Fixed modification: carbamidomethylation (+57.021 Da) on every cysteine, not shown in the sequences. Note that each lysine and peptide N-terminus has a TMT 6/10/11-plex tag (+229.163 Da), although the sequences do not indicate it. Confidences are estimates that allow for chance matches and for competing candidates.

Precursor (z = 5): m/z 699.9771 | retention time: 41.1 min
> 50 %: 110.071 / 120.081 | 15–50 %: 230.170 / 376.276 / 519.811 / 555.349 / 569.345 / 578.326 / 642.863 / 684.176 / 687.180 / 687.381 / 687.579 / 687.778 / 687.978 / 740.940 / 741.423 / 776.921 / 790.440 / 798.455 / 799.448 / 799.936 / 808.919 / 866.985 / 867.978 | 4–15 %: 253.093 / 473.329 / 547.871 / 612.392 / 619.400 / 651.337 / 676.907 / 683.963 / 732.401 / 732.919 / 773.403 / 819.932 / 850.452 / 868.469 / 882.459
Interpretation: LVRPEVDVM(ox)CTAFHDNEE(me)TFLKK
Confidence: unlikely
Lower-ranked matches: LVRPEVDVM(ox)CTAFHDNE(me)ETFLKK, unlikely; LVRPEVDVM(ox)CTAFHD(me)NEETFLKK, unlikely
Positional isomers that this scan does not fully resolve.
Observed mass: 3494.849 Da
Assignments (best match): 110.071 (imm H); 120.081 (imm F); 230.170 (cleaved tag); 253.093 (HD internal); 376.276 (y_1); 519.811 (b_7++); 547.871 (y_5++); 569.345 (b_8++); 578.326 (y_10+++); 619.400 (y_6++); 642.863 (b_9++); 687.180 (precursor-CH4SO^5); 687.381 (precursor-CH4SO^5 M+1); 687.579 (precursor-CH4SO^5 M+2); 687.778 (precursor-CH4SO^5 M+3); 740.940 (y_8++); 773.403 (b_11++); 798.455 (y_9++); 808.919 (b_12++); 866.985 (y_10++); 882.459 (b_13++)

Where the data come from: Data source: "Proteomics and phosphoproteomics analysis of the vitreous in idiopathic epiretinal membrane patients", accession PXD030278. The material is from Homo sapiens. Enzyme: trypsin. For these measurements the instrument was Orbitrap Exploris 480 and fragmentation was done by HCD.